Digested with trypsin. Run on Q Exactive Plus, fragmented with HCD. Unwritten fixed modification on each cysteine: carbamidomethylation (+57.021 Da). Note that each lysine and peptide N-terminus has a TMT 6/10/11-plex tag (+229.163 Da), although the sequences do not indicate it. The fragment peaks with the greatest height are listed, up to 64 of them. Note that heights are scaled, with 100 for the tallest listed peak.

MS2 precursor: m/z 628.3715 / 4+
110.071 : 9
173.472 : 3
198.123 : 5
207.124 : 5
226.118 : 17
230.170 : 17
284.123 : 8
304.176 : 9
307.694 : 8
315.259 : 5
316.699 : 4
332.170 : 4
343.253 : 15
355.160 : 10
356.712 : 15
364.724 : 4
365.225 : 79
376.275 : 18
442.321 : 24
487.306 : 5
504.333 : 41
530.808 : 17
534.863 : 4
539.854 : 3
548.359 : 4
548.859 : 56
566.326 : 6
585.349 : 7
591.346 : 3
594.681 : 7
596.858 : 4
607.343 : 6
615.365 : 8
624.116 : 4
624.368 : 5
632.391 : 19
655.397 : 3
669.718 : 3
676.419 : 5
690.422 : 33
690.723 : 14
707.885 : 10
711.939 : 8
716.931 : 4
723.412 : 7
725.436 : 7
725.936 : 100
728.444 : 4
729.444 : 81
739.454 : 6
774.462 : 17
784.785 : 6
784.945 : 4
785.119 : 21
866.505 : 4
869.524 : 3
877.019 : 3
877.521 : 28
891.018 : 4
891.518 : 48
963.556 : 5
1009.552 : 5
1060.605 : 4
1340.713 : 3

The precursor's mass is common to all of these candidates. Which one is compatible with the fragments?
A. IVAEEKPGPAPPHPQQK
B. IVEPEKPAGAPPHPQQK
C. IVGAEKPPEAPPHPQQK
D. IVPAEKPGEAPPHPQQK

Best fit: D

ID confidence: 99%
Assignments: y1 376.28 | y2 504.33 | y3 632.39 | y3(2+) 316.70 | y4 729.44 | y4(2+) 365.23 | y5 866.51 | y6 963.56 | y7 1060.61 | y7(2+) 530.81 | y8(2+) 566.33 | y11(2+) 707.89 | y12(3+) 591.35 | y16(3+) 723.41 | b1 343.25 | b2 442.32 | b5 739.45 | b6(2+) 548.86 | b9(2+) 690.42 | b10(2+) 725.94 | b11(2+) 774.46 | b13(2+) 891.52 | b13(3+) 594.68 | b15(3+) 669.72 | y2-NH3 487.31 | y3-NH3 615.37 | y4-NH3(2+) 356.71 | b6-H2O(2+) 539.85 | b10-H2O(2+) 716.93 | a1 315.26 | precursor-NH3(4+) 624.12 | internal PQ-CO 198.12 | internal PQ 226.12 | internal PGE 284.12 | internal PPH 332.17 | internal PGEA 355.16 | internal PAEK 655.40 | imm. H 110.07 | cleaved tag 230.17 | precursor-NH3(4+) M+1 624.37